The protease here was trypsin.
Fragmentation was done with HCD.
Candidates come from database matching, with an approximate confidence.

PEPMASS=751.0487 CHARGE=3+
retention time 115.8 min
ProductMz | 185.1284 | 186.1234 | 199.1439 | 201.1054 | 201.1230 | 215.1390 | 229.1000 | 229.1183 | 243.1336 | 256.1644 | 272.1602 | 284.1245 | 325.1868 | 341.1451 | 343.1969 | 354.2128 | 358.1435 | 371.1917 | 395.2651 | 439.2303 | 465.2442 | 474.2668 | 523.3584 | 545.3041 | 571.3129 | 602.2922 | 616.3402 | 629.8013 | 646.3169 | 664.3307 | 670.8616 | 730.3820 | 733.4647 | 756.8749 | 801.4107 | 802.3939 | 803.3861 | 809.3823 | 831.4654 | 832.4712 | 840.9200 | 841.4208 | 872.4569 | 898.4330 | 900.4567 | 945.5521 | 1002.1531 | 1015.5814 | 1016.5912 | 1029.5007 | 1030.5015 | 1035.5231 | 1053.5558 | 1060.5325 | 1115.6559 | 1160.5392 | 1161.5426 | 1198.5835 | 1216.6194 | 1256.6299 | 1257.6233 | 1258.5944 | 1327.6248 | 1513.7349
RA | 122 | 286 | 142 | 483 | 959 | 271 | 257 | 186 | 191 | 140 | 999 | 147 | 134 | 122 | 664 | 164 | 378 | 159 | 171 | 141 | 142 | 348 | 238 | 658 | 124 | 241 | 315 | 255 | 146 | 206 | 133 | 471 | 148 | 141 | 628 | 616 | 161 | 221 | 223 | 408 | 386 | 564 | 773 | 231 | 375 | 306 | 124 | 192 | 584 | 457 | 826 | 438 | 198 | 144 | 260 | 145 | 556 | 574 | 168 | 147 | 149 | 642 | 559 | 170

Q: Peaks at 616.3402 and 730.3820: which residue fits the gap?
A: The distance between the peaks is 114.0418, which fits the residue mass of asparagine (N), 114.0429.

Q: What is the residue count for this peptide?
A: Residues: 22.

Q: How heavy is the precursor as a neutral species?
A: (m/z − 1.00728) × 3 = 2250.124 Da.

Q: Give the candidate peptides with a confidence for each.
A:
#1 SLAAIDPAGKEYYAANAAALDR - almost certain, 99%

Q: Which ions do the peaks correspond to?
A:
* 272.1602 = b_3
* 201.1230 = b_2
* 1030.5015 = b_21-NH3++
* 872.4569 = y_9
* 343.1969 = b_4
* 545.3041 = y_5
* 1198.5835 = y_11
* 841.4208 = y_16++ iso1
* 1327.6248 = y_12
* 730.3820 = y_7
* 1035.5231 = y_10
* 840.9200 = y_16++
* 474.2668 = y_4
* 616.3402 = y_6
* 186.1234 = internal GK
* 898.4330 = y_17++
* 1053.5558 = b_11
* 229.1183 = internal ID
* 1216.6194 = b_12
* 354.2128 = internal PAGK
* 371.1917 = internal AAID
* 284.1245 = internal DPA
* 646.3169 = internal PAGKEY
* 756.8749 = y_14++
* 256.1644 = internal LAA
* 325.1868 = b_4-H2O
* 571.3129 = b_6
* 185.1284 = internal LA
* 341.1451 = internal DPAG

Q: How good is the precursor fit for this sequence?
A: By calculation the m/z is 751.0500, which means an error of -1.7 ppm.

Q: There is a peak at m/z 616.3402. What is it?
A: At m/z 616.3402: y_6, corresponding to the last 6 residues (AAALDR), charge 1+.

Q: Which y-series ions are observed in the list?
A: y4, y5, y6, y7, y9, y10, y11, y12, y14, y16 and y17.

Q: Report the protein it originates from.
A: Adhesion protein, putative (CT2106, Q8KAQ0), residues 206 to 227.